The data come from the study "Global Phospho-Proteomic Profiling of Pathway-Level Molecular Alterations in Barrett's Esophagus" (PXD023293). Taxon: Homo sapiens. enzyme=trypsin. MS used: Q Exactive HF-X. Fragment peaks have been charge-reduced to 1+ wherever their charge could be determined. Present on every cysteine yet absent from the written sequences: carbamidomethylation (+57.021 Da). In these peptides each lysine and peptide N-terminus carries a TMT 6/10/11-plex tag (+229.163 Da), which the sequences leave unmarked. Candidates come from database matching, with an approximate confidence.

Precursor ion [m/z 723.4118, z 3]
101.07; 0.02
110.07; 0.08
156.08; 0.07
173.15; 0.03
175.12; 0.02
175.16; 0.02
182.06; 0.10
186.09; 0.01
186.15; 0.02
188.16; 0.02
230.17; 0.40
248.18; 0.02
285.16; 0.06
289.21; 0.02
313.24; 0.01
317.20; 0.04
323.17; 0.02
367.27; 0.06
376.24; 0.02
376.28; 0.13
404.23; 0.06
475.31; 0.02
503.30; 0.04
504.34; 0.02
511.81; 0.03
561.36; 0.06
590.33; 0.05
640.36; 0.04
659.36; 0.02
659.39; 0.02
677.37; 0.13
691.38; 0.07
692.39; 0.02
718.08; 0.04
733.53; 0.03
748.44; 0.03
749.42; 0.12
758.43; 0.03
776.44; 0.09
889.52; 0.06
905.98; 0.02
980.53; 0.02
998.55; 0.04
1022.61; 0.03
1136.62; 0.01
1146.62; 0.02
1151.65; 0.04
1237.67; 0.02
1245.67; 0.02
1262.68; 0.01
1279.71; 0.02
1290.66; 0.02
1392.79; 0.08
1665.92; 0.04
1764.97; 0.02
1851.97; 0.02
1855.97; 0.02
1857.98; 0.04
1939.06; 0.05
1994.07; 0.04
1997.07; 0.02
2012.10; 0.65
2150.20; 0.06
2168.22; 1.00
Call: SSVSSVLQECEKK 0.99
Modifications: only the fixed ones; Theoretical neutral mass: 2167.2127 Da; Cleavages seen: 11 of 12; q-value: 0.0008; Protein match: Protein mono-ADP-ribosyltransferase PARP14 (PARP14, Q460N5); Residues: 1309-1321; Species: Homo sapiens; Order not shown by the fragments: C10-E11
Assigned peaks:
2168.22,precursor
230.17,intact tag
677.37,b5
376.28,y1
776.44,b6
1392.79,y7
889.52,b7
367.27,y2++
404.23,b2
590.33,b4
503.30,b3
1151.65,y5
1665.92,y10
640.36,y6++
317.20,b1
758.43,b6-H2O
1022.61,y4
748.44,a6
733.53,y2
511.81,y4++
1279.71,y6
475.31,a3
376.24,a2
101.07,immonium Q
289.21,a1
659.36,b5-H2O
1146.62,b9
1262.68,y6-NH3